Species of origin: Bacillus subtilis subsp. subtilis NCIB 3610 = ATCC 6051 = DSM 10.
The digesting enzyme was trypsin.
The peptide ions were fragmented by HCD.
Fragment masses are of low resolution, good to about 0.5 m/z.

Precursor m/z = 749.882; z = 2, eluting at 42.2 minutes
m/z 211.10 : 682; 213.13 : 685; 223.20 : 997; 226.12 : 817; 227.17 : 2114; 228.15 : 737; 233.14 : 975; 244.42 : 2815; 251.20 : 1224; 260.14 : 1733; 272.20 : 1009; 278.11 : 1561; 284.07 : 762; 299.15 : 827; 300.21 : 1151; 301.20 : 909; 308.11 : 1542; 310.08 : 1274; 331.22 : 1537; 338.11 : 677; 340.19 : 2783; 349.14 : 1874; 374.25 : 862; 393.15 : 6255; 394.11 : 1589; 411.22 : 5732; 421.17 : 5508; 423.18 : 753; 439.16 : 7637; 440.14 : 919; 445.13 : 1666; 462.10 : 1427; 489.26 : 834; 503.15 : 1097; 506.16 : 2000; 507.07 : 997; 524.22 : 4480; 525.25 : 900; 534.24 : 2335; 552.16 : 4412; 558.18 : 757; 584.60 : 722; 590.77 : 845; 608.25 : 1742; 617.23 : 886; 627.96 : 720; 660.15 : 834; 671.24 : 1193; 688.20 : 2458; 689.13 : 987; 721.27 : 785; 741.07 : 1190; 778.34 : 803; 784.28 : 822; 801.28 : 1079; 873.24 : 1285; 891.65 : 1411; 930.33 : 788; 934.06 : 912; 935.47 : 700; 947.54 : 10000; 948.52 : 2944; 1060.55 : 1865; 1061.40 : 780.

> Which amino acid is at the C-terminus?
Lysine, i.e. K.

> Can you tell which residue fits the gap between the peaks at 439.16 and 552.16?
The spacing comes out at 113.00. That corresponds to leucine or isoleucine (L/I), residue mass 113.08.

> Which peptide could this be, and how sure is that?
#1 EDGHLPEIYNAIK	firm

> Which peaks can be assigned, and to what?
y2 = 260.14 | y3 = 331.22 | y4 = 445.13 | y5 = 608.25 | y6 = 721.27 | y8 = 947.54 | y9 = 1060.55 | y11++ = 627.96 | b4 = 439.16 | b5 = 552.16 | b7 = 778.34 | y8-NH3 = 930.33 | b3-H2O = 284.07 | b4-H2O = 421.17 | b5-H2O = 534.24 | a5 = 524.22 | precursor-H2O++ = 741.07 | b4 iso1 = 440.14 | y8 iso1 = 948.52 | y9 iso1 = 1061.40